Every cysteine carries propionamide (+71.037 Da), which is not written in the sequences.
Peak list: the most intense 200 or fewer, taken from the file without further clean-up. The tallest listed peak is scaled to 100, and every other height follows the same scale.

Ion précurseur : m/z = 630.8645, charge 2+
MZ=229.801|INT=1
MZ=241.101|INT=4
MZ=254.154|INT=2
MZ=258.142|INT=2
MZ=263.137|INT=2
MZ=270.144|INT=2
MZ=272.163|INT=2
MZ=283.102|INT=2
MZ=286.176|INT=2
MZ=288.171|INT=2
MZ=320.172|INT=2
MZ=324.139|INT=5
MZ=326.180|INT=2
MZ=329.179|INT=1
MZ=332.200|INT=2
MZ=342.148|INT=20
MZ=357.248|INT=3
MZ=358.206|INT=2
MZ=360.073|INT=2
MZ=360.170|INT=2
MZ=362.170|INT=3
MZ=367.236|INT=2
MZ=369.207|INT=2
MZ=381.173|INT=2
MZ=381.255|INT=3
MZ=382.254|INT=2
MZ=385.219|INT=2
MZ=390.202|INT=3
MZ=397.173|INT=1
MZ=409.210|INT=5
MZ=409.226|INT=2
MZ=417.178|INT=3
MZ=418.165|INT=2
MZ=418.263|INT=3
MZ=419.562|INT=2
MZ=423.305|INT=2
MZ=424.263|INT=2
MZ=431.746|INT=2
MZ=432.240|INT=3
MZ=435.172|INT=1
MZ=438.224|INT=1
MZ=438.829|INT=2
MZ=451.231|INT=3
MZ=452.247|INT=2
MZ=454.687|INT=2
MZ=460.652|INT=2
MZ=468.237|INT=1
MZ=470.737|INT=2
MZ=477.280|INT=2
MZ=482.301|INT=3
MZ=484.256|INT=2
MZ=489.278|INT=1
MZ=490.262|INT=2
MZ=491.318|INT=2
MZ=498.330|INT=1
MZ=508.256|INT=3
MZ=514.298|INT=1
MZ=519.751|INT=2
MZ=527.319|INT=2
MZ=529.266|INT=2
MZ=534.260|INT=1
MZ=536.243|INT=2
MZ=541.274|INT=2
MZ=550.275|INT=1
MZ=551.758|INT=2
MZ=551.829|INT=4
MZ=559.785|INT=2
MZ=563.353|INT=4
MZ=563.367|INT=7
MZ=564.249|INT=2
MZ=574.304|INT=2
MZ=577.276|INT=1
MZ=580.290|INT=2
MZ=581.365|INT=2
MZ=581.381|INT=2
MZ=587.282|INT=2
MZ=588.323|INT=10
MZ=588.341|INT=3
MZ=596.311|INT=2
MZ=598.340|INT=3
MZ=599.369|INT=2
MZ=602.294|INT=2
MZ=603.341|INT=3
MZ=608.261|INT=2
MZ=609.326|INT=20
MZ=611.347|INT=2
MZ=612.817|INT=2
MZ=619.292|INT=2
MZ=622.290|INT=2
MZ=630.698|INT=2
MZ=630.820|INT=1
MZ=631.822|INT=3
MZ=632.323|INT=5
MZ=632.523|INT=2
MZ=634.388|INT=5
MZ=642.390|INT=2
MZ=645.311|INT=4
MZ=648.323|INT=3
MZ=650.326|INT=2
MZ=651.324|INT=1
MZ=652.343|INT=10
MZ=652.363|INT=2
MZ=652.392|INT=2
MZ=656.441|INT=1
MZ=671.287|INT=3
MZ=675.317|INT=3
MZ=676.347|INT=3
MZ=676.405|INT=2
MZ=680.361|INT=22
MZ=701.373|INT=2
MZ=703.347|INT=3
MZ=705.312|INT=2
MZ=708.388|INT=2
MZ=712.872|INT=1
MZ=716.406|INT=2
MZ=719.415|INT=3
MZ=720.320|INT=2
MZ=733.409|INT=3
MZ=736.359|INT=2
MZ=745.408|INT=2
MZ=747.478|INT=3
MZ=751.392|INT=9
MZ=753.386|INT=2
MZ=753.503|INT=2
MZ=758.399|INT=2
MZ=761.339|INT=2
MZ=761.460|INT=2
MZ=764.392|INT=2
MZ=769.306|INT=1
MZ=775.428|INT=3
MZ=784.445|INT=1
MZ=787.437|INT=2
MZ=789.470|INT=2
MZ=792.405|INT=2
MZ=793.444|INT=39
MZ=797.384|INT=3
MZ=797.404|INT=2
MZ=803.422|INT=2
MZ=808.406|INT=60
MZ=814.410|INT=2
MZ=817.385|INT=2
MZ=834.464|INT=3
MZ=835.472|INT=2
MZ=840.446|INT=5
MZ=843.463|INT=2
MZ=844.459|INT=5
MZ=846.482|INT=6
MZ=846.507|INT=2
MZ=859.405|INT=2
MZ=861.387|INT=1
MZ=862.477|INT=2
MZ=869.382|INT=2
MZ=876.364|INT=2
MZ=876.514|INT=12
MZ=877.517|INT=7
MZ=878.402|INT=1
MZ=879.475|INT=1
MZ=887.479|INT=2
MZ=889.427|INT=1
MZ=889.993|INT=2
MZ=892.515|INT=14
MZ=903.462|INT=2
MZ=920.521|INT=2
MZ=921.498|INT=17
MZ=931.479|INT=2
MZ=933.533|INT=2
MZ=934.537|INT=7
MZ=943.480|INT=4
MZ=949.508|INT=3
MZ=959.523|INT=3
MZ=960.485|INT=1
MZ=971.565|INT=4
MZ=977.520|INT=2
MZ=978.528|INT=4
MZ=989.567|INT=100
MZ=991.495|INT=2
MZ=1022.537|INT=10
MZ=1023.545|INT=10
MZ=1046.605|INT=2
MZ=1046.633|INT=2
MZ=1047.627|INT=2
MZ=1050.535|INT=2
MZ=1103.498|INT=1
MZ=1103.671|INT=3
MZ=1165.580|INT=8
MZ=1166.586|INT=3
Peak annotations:
y9	989.567
y7	793.444
y6	680.361
y5	609.326
y8	892.515
y3	409.210
b7-H2O	634.388
y10++	551.829
y9-H2O	971.565
b6-H2O	563.353
y7-H2O	775.428
internal PVIAT	482.301
internal VFD	362.170
b3	272.163
internal IAT	286.176
b6	581.365
y4-H2O	490.262
Match: ASLPVIATVFDK
Probability: 99%
Molecular formula: C59H97N13O17
Calculated monoisotopic mass: 1259.7125 Da
Cleavages seen: 7 of 11
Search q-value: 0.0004
Measured neutral mass: 1259.714 Da
Residues the ladder does not order: A1-S2, T8-V9, F10-K12

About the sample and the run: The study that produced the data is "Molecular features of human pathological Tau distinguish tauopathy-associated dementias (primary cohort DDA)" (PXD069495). Sample from Homo sapiens. Recorded for this sample: material: cerebral cortex; clinical group: Alzheimer disease; extract: sarkosyl-insoluble fraction. Protein cleavage by trypsin. The mass spectrometer used for acquisition was timsTOF Pro.